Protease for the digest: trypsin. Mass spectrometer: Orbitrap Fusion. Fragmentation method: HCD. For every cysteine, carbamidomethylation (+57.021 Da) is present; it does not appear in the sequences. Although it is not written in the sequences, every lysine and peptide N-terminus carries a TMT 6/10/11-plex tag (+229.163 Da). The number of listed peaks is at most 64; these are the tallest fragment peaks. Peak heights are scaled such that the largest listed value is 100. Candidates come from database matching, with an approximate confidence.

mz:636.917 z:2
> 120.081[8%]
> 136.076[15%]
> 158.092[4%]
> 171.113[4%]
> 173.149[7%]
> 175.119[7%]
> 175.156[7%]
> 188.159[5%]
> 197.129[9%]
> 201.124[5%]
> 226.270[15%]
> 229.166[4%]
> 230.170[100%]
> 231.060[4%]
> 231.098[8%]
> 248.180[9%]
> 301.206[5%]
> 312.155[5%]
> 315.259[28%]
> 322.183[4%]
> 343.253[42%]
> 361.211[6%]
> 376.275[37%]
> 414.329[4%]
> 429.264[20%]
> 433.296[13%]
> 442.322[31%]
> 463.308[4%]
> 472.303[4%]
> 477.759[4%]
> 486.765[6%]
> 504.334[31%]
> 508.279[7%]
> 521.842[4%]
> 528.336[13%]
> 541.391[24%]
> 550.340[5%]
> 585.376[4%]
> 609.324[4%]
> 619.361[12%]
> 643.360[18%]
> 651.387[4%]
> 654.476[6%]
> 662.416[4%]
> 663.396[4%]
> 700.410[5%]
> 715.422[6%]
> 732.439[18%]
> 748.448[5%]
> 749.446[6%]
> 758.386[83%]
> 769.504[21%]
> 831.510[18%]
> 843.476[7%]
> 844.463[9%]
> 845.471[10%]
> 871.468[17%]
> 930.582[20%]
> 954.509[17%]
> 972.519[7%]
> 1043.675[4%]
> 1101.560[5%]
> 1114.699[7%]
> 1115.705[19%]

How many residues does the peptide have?
Residue count: 8.

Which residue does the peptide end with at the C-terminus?
K (lysine).

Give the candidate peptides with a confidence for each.
IVVLDAGK
Confidence: secure, 99%

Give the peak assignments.
230.170: whole tag, 343.253: b1, 376.275: y1, 442.322: b2, 504.334: y3, 315.259: a1, 541.391: b3, 769.504: b5, 930.582: y7, 831.510: y6, 732.439: y5, 433.296: y2, 619.361: y4, 654.476: b4, 715.422: y5-NH3, 414.329: a2

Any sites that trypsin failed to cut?
Count: 0.

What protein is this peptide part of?
Centrosomal protein of 192 kDa (CEP192, Q8TEP8), residues 174 to 181.

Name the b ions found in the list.
b1, b2, b3, b4 and b5.

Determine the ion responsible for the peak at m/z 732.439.
Assignment for m/z 732.439: y5, i.e. the last 5 residues (LDAGK), charge 1+.